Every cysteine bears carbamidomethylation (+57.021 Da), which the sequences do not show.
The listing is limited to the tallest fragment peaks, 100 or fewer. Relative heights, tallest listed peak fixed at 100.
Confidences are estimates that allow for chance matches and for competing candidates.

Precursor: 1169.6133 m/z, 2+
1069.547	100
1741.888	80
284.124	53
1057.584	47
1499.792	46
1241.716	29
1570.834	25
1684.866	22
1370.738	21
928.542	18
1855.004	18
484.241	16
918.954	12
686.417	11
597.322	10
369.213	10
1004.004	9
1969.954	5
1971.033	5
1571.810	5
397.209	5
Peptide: ISPADLGNAEEAIELEREVGLL, likely / ISPADLGNAEEALELEREVGLL, long shot
I/L variants: identical fragment masses.
Peak annotations under the best match: int PAD = 284.12, b4 = 369.21, int PADL = 397.21, b5 = 484.24, b6 = 597.32, y6 = 686.42, y8 = 928.54, y9 = 1057.58, y20^2 = 1069.55, y11 = 1241.72, y12 = 1370.74, y13 = 1499.79, y14 = 1570.83, y15 = 1684.87, y16 = 1741.89

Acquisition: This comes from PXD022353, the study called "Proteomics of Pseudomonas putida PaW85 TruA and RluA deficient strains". The sample analysed here came from Pseudomonas putida KT2440. Sample details: strain: PaW85 (KT2440 isogenic); material: whole cells; genotype: truA deletion; medium: M9 glucose + casamino acids; time: mid-log phase. Digestion was done with trypsin. What were the spectra measured on? LTQ Orbitrap XL.